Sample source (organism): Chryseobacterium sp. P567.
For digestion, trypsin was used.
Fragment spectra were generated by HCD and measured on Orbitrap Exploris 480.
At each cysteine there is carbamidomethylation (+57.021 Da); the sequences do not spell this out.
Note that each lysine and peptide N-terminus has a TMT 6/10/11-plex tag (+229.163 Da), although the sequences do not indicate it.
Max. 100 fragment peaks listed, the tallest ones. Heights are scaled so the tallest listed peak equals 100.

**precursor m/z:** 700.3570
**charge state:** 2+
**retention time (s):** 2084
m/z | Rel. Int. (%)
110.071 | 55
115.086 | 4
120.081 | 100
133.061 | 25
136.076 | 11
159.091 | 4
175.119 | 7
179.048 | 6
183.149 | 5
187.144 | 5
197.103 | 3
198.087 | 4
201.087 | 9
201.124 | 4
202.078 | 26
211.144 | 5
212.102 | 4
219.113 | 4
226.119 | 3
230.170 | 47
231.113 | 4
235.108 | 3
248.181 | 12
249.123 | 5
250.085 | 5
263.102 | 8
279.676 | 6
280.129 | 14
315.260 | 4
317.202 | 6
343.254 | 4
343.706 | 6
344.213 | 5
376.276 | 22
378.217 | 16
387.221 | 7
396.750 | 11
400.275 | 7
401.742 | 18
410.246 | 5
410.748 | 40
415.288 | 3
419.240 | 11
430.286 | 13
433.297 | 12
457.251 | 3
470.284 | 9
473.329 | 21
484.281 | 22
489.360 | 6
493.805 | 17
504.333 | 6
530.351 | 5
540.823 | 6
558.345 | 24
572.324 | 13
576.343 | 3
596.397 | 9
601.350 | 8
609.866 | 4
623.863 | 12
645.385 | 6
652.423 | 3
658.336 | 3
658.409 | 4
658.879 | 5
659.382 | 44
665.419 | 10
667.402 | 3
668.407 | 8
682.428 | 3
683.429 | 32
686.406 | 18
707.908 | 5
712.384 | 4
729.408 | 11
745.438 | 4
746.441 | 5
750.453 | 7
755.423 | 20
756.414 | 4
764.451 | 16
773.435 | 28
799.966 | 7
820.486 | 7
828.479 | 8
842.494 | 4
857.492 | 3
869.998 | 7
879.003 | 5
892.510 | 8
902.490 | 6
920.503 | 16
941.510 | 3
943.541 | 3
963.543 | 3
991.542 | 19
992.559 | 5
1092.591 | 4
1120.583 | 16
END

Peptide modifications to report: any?
None to report.

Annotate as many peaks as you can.
y1 +N 133.061 | y2 +F 280.129 | b1 +S 317.202 | b2 +I 430.286 | b3 +Q 558.345 | b4 +Q 686.406 | b5 +S 773.435 | b6 +F 920.503 | b7 +A 991.542 | b8 +E 1120.583 | y2-NH3 263.102 | b5-H2O 755.423 | b5-NH3 756.414 | b6-H2O 902.490 | a3 530.351 | a4 658.409 | a5 745.438 | a6 892.510 | a7 963.543 | a8 1092.591 | Imm-F 120.081 | cleaved tag 230.170

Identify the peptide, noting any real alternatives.
SIQQSFAEFN
Confidence in the match: 99%

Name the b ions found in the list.
b1, b2, b3, b4, b5, b6, b7 and b8.

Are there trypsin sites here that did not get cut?
Count: 0.

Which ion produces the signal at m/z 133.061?
For m/z 133.061, the assignment is y1: the last residue (N), charge 1+.

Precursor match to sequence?
Expected m/z 700.3564; deviation +0.9 ppm.